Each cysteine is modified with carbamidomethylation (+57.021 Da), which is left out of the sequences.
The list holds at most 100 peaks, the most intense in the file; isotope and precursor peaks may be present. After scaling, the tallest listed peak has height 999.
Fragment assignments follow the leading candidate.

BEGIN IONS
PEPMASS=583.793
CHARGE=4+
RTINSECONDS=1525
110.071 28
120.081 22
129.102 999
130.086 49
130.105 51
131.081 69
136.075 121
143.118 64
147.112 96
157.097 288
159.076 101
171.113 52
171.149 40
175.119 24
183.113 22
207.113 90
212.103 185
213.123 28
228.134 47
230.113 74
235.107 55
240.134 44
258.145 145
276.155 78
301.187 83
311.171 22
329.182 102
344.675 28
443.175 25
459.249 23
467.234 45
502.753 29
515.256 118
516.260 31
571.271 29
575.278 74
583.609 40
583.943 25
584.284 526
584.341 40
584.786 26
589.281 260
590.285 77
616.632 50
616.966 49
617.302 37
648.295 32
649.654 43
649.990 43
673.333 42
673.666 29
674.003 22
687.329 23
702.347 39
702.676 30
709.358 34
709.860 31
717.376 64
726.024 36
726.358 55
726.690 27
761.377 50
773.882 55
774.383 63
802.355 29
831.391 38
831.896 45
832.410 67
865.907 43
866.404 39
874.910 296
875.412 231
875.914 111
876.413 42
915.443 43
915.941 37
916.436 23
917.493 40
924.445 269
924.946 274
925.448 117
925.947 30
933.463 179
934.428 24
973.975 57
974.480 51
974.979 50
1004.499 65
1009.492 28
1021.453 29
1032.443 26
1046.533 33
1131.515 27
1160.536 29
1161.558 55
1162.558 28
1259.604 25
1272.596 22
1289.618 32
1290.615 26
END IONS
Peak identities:
147.11	y1
276.16	y2
589.28	y5
717.38	y6
917.49	y8
459.25	y8^2
1046.53	y9
1161.56	y10
1289.62	y11
709.36	y12^2
773.88	y13^2
831.39	y14^2
874.91	y15^2
924.45	y16^2
616.63	y16^3
973.98	y17^2
649.65	y17^3
1009.49	y18^2
673.33	y18^3
702.35	y19^3
726.02	y20^3
157.10	b2
228.13	b3
915.44	b10
130.09	y1-NH3
258.15	y2-H2O
571.27	y5-H2O
515.26	y9-NH3^2
1272.60	y11-NH3
865.91	y15-H2O^2
129.10	a2
131.08	internal AS-CO
143.12	internal VA-CO
159.08	internal AS
171.11	internal VA
212.10	internal ASA-H2O
230.11	internal ASA
329.18	internal VASA
443.18	internal PSEE
130.11	a2 isotope
590.29	y5 isotope
616.97	y16^3 isotope
617.30	y16^3 2nd isotope
649.99	y17^3 isotope
673.67	y18^3 isotope
674.00	y18^3 2nd isotope
702.68	y19^3 isotope
709.86	y12^2 isotope
726.36	y20^3 isotope
726.69	y20^3 2nd isotope
774.38	y13^2 isotope
831.90	y14^2 isotope
866.40	y15-H2O^2 isotope
875.41	y15^2 isotope
875.91	y15^2 2nd isotope
876.41	y15^2 3rd isotope
924.95	y16^2 isotope
925.45	y16^2 2nd isotope
925.95	y16^2 3rd isotope
974.48	y17^2 isotope
974.98	y17^2 2nd isotope
1162.56	y10 isotope
1290.62	y11 isotope
Top candidate: GVASAVVSDEKQDESLKPSEEK
Conf.: 0.99
Lower-ranked matches: -
Mods: none
Molecular formula: C97H162N26O40
Explained intensity: 73%
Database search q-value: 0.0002
Protein: Titin (TTN, Q8WZ42)
Organism: Homo sapiens
Observed mass: 2331.143 Da
Residues the ladder does not order: G1-V2, S15-L16, P18-E20

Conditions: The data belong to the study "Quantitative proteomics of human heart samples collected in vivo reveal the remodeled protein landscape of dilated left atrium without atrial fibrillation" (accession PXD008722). Sample from Homo sapiens. Peptides were generated by digestion with trypsin. Mass spectrometer: Q Exactive. Fragmentation method: HCD.